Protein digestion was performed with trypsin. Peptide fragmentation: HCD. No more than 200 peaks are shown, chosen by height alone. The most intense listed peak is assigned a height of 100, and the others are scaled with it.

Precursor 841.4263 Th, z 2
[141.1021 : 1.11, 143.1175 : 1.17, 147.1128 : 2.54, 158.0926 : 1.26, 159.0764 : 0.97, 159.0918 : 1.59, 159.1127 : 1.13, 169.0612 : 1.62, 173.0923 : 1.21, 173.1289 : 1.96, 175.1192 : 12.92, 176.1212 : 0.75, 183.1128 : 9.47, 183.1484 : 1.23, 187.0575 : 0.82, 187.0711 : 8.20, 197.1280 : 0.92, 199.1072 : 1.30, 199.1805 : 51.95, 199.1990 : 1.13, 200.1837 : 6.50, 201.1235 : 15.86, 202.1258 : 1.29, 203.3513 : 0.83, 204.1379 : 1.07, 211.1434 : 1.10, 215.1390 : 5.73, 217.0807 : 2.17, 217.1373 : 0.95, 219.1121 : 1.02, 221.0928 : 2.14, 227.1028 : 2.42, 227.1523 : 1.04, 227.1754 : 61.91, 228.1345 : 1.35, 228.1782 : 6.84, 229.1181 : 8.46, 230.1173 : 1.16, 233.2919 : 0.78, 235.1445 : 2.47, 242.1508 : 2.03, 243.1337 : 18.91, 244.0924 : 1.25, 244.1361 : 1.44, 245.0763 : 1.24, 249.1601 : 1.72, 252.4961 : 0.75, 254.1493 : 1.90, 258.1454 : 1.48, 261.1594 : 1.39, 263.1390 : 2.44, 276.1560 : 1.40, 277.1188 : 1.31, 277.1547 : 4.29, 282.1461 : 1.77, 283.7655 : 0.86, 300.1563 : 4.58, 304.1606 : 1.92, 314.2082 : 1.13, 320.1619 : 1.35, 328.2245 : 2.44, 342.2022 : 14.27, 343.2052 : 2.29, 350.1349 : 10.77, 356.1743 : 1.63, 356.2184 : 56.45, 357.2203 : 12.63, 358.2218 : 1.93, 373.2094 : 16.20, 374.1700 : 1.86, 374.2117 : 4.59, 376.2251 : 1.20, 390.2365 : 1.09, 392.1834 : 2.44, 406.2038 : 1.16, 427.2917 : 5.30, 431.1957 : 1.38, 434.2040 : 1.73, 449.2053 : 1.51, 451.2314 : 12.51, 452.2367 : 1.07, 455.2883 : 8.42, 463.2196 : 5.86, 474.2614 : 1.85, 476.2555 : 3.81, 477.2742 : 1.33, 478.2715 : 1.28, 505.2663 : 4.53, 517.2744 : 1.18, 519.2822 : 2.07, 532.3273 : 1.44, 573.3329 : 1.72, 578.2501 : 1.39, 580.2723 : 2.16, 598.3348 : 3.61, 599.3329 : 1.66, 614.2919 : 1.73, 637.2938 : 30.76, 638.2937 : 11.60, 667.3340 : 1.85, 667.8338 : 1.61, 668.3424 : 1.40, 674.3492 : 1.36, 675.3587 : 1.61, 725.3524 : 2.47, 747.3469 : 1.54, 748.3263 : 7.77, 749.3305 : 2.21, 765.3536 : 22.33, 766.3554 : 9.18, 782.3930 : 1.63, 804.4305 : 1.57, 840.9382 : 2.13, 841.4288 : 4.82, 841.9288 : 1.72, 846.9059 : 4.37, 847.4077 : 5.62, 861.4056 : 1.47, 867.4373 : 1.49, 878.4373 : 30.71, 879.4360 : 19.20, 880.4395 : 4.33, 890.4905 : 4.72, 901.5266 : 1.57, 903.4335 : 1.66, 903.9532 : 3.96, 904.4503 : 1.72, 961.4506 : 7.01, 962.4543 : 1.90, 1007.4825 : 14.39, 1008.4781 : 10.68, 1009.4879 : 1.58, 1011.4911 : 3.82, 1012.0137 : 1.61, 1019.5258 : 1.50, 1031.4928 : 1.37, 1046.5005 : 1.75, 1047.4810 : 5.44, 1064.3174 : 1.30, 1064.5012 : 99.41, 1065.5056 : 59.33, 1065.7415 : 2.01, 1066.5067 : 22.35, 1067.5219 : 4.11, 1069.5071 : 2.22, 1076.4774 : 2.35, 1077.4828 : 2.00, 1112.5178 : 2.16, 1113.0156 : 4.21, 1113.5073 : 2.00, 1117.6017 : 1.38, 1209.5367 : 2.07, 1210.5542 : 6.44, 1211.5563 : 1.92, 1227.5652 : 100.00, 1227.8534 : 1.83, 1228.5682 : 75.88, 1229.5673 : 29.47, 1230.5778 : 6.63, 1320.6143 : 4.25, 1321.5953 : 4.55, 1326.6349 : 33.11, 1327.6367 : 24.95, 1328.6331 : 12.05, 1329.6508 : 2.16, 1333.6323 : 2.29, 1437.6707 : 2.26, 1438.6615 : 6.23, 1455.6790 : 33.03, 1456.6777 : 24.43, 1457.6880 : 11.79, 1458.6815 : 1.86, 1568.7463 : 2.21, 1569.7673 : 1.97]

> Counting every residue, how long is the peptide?
It has 14 residues.

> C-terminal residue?
Arginine (R)

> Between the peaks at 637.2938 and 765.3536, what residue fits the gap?
The gap equals 128.0598 and corresponds to glutamine (Q), which has a residue mass of 128.0586.

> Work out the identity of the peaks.
158.0926 -> y1-NH3 | 159.0764 -> GE-CO internal | 169.0612 -> GE-H2O internal | 175.1192 -> y1 | 176.1212 -> y1 M+1 | 187.0711 -> GE internal | 199.1805 -> a2 | 200.1837 -> a2 M+1 | 201.1235 -> EV-CO internal | 202.1258 -> EV-CO internal M+1 | 215.1390 -> LE-CO internal | 221.0928 -> YG internal | 227.1754 -> b2 | 228.1782 -> b2 M+1 | 229.1181 -> EV internal | 235.1445 -> VY-CO internal | 242.1508 -> LQ internal | 243.1337 -> LE internal | 244.1361 -> LE internal M+1 | 263.1390 -> VY internal | 277.1188 -> EF internal | 282.1461 -> GEL-H2O internal | 300.1563 -> GEL internal | 304.1606 -> y2 | 320.1619 -> VYG internal | 328.2245 -> a3 | 342.2022 -> LEV internal | 343.2052 -> LEV internal M+1 | 350.1349 -> YGE internal | 356.2184 -> b3 | 357.2203 -> b3 M+1 | 358.2218 -> b3 M+2 | 374.1700 -> EVY-H2O internal | 392.1834 -> EVY internal | 427.2917 -> a4 | 434.2040 -> y3-NH3 | 449.2053 -> EVYG internal | 451.2314 -> y3 | 452.2367 -> y3 M+1 | 455.2883 -> b4 | 463.2196 -> YGEL internal | 505.2663 -> LEVY internal | 580.2723 -> y4 | 614.2919 -> y10^2 | 637.2938 -> y5 | 638.2937 -> y5 M+1 | 747.3469 -> y6-H2O | 748.3263 -> y6-NH3 | 749.3305 -> y6-NH3 M+1 | 765.3536 -> y6 | 766.3554 -> y6 M+1 | 841.4288 -> prec^2 | 841.9288 -> prec^2 M+1 | 861.4056 -> y7-NH3 | 878.4373 -> y7 | 879.4360 -> y7 M+1 | 880.4395 -> y7 M+2 | 1007.4825 -> y8 | 1008.4781 -> y8 M+1 | 1009.4879 -> y8 M+2 | 1046.5005 -> y9-H2O | 1047.4810 -> y9-NH3 | 1064.5012 -> y9 | 1065.5056 -> y9 M+1 | 1066.5067 -> y9 M+2 | 1227.5652 -> y10 | 1228.5682 -> y10 M+1 | 1229.5673 -> y10 M+2 | 1230.5778 -> y10 M+3 | 1326.6349 -> y11 | 1327.6367 -> y11 M+1 | 1328.6331 -> y11 M+2 | 1437.6707 -> y12-H2O | 1438.6615 -> y12-NH3 | 1455.6790 -> y12 | 1456.6777 -> y12 M+1 | 1457.6880 -> y12 M+2 | 1458.6815 -> y12 M+3 | 1568.7463 -> y13

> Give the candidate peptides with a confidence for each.
ILEVYGELQGEFER
Certainty: 99%

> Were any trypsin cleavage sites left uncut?
The peptide contains none.

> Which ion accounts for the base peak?
At m/z 1227.5652 the ion is y10, which denotes the last 10 residues (YGELQGEFER), charge 1+.

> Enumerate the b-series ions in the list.
b2, b3 and b4.

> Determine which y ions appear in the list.
y1, y2, y3, y4, y5, y6, y7, y8, y9, y10, y11, y12 and y13.